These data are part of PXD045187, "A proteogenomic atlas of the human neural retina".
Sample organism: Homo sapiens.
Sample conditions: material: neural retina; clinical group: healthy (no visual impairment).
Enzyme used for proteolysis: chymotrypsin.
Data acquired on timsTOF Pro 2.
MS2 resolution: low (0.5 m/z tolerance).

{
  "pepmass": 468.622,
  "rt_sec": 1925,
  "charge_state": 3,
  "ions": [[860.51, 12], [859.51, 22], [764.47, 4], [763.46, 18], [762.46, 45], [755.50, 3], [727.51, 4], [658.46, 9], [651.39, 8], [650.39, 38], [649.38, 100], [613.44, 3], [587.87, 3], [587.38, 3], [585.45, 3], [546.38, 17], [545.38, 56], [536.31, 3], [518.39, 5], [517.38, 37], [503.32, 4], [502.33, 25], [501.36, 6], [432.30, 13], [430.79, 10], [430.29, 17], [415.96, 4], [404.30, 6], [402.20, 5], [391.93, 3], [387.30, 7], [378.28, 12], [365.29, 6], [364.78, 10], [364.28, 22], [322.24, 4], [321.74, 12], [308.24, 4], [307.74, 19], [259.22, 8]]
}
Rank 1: RKFLPLFDRVL [secure, 99%]
PTMs: none | Molecular formula: C68H110N18O14 | Intensity explained: 76% | Species: Homo sapiens | Measured neutral mass: 1402.844 Da
Ions assigned:
321.74  b5++
378.28  b6++
387.30  y3
404.30  a3
430.29  y7++
432.30  b3
502.33  y4
503.32  y4 13C
517.38  a4
545.38  b4
546.38  b4 13C
587.38  b9++
649.38  y5
650.39  y5 13C
755.50  b6
762.46  y6
763.46  y6 13C
859.51  y7
860.51  y7 13C